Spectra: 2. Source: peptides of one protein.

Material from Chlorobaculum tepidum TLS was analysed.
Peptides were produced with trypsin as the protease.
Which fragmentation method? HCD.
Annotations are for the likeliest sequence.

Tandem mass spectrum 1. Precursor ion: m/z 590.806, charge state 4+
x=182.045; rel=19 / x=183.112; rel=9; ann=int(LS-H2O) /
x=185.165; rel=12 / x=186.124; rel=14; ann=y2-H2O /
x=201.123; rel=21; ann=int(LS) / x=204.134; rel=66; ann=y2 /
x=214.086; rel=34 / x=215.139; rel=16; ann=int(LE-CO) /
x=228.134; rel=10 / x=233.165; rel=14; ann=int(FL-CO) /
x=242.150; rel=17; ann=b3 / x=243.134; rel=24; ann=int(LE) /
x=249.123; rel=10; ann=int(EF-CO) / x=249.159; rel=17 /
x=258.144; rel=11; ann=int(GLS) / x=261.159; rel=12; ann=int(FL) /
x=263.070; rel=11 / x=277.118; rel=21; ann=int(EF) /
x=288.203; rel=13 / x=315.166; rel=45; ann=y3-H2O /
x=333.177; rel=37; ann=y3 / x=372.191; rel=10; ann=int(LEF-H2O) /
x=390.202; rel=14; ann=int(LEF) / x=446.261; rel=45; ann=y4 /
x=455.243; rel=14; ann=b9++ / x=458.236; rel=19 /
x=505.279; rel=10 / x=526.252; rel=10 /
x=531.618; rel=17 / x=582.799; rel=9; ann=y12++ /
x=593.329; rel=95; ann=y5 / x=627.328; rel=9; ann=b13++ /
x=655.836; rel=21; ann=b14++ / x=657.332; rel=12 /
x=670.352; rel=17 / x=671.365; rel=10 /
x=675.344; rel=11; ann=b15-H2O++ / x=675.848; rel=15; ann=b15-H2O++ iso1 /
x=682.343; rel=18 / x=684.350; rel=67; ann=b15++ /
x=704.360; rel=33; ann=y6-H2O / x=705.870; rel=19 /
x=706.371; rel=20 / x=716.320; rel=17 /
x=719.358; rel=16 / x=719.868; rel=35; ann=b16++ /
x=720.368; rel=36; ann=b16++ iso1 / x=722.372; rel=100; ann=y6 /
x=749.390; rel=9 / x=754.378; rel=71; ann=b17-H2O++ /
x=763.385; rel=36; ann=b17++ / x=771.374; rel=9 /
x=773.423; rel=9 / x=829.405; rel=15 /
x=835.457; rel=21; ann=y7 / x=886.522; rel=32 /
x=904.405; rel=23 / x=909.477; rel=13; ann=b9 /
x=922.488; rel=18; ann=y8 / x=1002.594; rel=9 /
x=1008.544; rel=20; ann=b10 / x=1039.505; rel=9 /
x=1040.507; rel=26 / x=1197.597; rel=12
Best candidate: AGLSDKVTHVSTGGGASLEFLEGK (near certain)

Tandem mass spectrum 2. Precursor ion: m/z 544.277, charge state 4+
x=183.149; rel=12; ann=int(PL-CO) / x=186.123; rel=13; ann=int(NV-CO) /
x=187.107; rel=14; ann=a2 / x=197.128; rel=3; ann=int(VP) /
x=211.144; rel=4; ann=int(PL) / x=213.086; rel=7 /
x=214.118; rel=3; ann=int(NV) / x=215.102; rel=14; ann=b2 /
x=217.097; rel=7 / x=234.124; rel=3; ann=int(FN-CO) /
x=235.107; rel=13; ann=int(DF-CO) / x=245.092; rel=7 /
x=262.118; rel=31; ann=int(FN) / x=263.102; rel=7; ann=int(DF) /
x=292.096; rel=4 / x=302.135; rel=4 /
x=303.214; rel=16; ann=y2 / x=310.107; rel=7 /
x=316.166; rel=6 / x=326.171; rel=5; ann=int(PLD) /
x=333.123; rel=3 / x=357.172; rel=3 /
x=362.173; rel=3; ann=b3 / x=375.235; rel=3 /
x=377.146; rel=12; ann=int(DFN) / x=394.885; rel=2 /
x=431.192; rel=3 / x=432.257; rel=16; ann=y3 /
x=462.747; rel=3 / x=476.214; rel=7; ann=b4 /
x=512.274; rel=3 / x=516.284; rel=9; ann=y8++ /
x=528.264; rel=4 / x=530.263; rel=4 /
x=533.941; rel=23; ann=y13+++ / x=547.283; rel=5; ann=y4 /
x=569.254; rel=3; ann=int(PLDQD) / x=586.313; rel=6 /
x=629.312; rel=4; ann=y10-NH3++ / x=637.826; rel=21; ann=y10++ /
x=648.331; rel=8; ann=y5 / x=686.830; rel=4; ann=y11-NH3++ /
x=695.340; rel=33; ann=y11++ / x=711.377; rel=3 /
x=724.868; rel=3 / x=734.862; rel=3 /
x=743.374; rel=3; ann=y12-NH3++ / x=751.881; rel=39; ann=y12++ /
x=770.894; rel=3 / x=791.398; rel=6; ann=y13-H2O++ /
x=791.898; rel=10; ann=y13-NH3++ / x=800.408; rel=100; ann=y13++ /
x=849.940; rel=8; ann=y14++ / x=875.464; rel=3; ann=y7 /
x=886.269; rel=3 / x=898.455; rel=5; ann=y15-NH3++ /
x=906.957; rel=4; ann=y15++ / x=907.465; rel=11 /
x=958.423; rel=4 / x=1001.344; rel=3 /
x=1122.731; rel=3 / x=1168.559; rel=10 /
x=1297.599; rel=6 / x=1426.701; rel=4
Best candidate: VDFNVPLDQDRNITDEKR (near certain)

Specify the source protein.
Phosphoglycerate kinase (pgk, Q8KAE1).

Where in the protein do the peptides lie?
VDFNVPLDQDRNITDEKR (20-37), AGLSDKVTHVSTGGGASLEFLEGK (364-387).

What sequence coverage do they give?
42 of its 397 residues (11%).